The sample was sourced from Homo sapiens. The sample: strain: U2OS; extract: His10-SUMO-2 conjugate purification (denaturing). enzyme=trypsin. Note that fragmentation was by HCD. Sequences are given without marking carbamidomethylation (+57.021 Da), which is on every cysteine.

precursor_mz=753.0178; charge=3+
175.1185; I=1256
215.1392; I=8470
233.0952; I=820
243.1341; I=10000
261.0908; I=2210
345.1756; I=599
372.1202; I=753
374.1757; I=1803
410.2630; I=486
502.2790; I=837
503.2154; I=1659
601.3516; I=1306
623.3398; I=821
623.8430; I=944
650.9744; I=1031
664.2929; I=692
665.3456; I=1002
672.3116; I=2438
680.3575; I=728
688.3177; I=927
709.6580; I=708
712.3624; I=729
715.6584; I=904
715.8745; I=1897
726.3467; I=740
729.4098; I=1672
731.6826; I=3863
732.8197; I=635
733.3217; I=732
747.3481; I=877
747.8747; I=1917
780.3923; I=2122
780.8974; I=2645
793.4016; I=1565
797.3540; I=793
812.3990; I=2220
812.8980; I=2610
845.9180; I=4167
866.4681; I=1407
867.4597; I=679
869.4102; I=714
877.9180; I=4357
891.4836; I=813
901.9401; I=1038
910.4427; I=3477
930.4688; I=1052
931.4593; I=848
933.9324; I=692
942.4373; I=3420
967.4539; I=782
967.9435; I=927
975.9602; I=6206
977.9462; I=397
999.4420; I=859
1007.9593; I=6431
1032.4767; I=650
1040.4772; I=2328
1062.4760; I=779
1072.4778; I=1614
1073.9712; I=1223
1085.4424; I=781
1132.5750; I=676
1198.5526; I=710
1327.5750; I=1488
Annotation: 175.1185 [y1 +R], 665.3456 [y5], 793.4016 [y6 +Q], 930.4688 [y7 +H], 712.3624 [y11^2], 747.8747 [y12^2 +A], 812.3990 [y13^2 +E], 877.9180 [y14^2 +M], 942.4373 [y15^2 +E], 1007.9593 [y16^2 +M], 672.3116 [y16^3], 1072.4778 [y17^2 +E], 243.1341 [b2 +LE], 374.1757 [b3 +M], 503.2154 [b4 +E], 1198.5526 [b10], 1327.5750 [b11 +E], 664.2929 [b11^2], 732.8197 [b12^2 +H], 502.2790 [y4-64], 601.3516 [y5-64], 729.4098 [y6-64], 866.4681 [y7-64], 1132.5750 [y9-64], 680.3575 [y11-64^2], 715.8745 [y12-64^2], 780.3923 [y13-64^2], 845.9180 [y14-64^2], 869.4102 [y14-17^2], 910.4427 [y15-64^2], 933.9324 [y15-17^2], 975.9602 [y16-64^2], 999.4420 [y16-17^2], 1040.4772 [y17-64^2], 967.4539 [b16-18^2], 967.9435 [b16-17^2], 215.1392 [a2], 731.6826 [prec-64^3], 747.3481 [prec-17^3], 233.0952 [internal EM-28], 261.0908 [internal EM], 733.3217 [b12^2+i], 780.8974 [y13-64^2+i], 812.8980 [y13^2+i]
Best candidate: LEMEMEAARHEHQVM[Oxidation]LMR, likely; or LEMEMEAARHEHQVMLM[Oxidation]R, unlikely
Too few site-determining ions to place the modification firmly.